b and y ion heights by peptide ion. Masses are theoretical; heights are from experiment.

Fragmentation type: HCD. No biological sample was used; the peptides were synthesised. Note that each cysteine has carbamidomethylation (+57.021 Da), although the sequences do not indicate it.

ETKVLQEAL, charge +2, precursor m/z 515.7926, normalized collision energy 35
132.102 100 y1
203.139 51 y2
231.098 7 b2
332.182 2 y3
350.205 2 b6^2
359.193 8 b3
414.727 3 b7^2
458.261 22 b4
460.240 3 y4
571.345 13 b5
699.404 14 b6
800.488 7 y7
828.446 15 b7
899.483 4 b8
901.535 1 y8

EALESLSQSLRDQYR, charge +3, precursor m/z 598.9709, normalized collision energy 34
175.119 8 y1
201.087 12 b2
314.171 3 b3
466.241 16 y3
469.246 4 y7^2
533.275 6 y8^2
576.791 36 y9^2
581.268 3 y4
633.333 22 y10^2
676.849 100 y11^2
741.371 66 y12^2
797.913 33 y13^2
833.431 7 y14^2

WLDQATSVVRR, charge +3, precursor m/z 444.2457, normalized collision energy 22
300.171 6 b2
359.222 2 y6^2
394.741 4 y7^2
458.770 15 y8^2
516.283 100 y9^2
572.825 51 y10^2

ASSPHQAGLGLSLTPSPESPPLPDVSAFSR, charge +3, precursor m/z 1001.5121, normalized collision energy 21
262.151 1 y2
510.267 1 b11^2
553.783 2 b12^2
567.289 4 y5
593.317 62 y11^2
608.279 2 b6
610.325 3 b13^2
636.833 8 y12^2
660.849 27 b14^2
666.357 2 y6
679.316 2 b7
709.375 2 b15^2
749.880 47 y14^2
752.891 9 b16^2
793.396 1 y15^2
841.923 100 y16^2
849.421 4 b9
865.939 7 b18^2
878.437 16 y8
892.447 20 y17^2
906.443 2 b10
909.455 22 b19^2
948.989 5 y18^2
957.981 4 b20^2
991.521 1 y9
992.505 6 y19^2
1019.527 7 b11
1063.050 13 b22^2
1077.557 2 y21^2
1088.573 9 y10
1106.559 3 b12
1162.610 2 y23^2
1185.626 32 y11
1218.624 3 b25^2
1219.643 8 b13
1262.140 1 b26^2
1272.658 8 y12
1320.691 35 b14
1498.754 11 y14
1504.775 10 b16
1585.786 1 y15
1682.838 18 y16
1730.871 2 b18
1783.886 1 y17
1817.903 9 b19

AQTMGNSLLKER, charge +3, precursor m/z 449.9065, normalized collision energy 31
175.119 23 y1
200.103 55 b2
273.174 6 y4^2
301.151 6 b3
304.162 22 y2
329.716 3 y5^2
373.232 9 y6^2
430.253 14 y7^2
432.257 45 y3
458.764 85 y8^2
524.284 63 y9^2
545.341 64 y4
574.808 65 y10^2
658.425 25 y5
745.457 36 y6
859.500 22 y7
916.521 100 y8
1047.562 6 y9

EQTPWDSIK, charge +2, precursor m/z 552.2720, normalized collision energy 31
147.113 15 y1
258.108 15 b2
260.197 5 y2
347.229 14 y3
359.156 3 b3
373.198 58 y6^2
423.721 8 y7^2
462.256 21 y4
648.335 25 y5
745.388 100 y6
846.436 39 y7

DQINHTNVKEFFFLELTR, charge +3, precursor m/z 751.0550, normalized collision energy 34
175.119 31 y1
244.093 100 b2
276.167 8 y2
357.177 11 b3
389.251 33 y3
471.220 3 b4
518.293 45 y4
590.291 21 b10^2
608.279 13 b5
631.377 71 y5
663.826 9 b11^2
665.364 9 y10^2
709.326 14 b6
771.919 2 y12^2
778.446 100 y6
822.443 7 y13^2
823.369 29 b7
890.973 9 y14^2
922.438 52 b8
925.514 92 y7
947.994 10 y15^2
1004.536 7 y16^2
1050.533 4 b9
1072.583 74 y8
1179.575 3 b10
1201.625 61 y9
1329.720 20 y10
1428.789 3 y11
1542.832 6 y12
1643.879 3 y13

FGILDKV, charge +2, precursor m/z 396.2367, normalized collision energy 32
118.086 13 y1
205.097 53 b2
246.181 100 y2
294.192 3 y5^2
318.181 17 b3
361.208 70 y3
474.292 74 y4
587.376 19 y5
644.398 66 y6

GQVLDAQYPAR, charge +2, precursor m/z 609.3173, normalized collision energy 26
175.119 4 y1
186.087 96 b2
285.156 63 b3
343.209 29 y3
398.240 8 b4
467.243 3 y8^2
506.272 23 y4
513.267 3 b5
516.777 8 y9^2
584.304 3 b6
634.331 20 y5
705.368 37 y6
712.362 4 b7
820.395 93 y7
875.426 4 b8
933.479 100 y8
1032.547 52 y9

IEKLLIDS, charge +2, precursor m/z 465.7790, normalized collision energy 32
106.050 79 y1
221.077 87 y2
243.134 26 b2
371.229 70 b3
484.313 100 b4
597.397 87 b5
688.424 64 y6
710.481 14 b6
817.467 59 y7

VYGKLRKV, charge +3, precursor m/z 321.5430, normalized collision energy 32
246.181 8 y2
322.234 12 y5^2
350.745 38 y6^2
402.282 21 y3
432.277 21 y7^2
515.366 100 y4
643.461 25 y5
700.483 94 y6

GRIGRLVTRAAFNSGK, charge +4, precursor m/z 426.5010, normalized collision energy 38
147.113 54 y1
204.134 31 y2
214.130 15 b2
270.672 38 b5^2
291.166 19 y3
312.161 3 y6^2
327.214 11 b3
337.217 26 b9^3
360.896 7 b10^3
376.748 10 b7^2
384.235 8 b4
384.576 38 b11^3
405.209 8 y4
427.272 12 b8^2
433.598 39 b12^3
459.597 3 y13^3
471.613 100 b13^3
476.254 8 y9^2
500.623 25 b14^3
519.630 31 b15^3
525.788 7 y10^2
552.278 7 y5
576.360 10 b11^2
582.330 3 y11^2
623.315 3 y6
649.894 15 b12^2
706.915 14 b13^2

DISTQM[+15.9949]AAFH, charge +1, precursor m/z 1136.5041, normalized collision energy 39
156.077 100 y1
229.118 30 b2
303.145 35 y2
316.150 11 b3
374.182 13 y3
417.198 3 b4
445.219 9 y4
545.257 3 b5
592.255 2 y5
692.292 2 b6

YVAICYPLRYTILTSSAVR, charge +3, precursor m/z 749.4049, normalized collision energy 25
263.139 27 b2
334.176 20 b3
432.257 2 y4
447.260 5 b4
519.289 6 y5
607.291 1 b5
620.336 14 y6
700.855 4 b11^2
733.420 12 y7
738.930 18 y13^2
757.397 2 b12^2
820.462 20 y14^2
846.504 5 y8
900.477 49 y15^2
957.019 26 y16^2
992.538 100 y17^2
1042.072 4 y18^2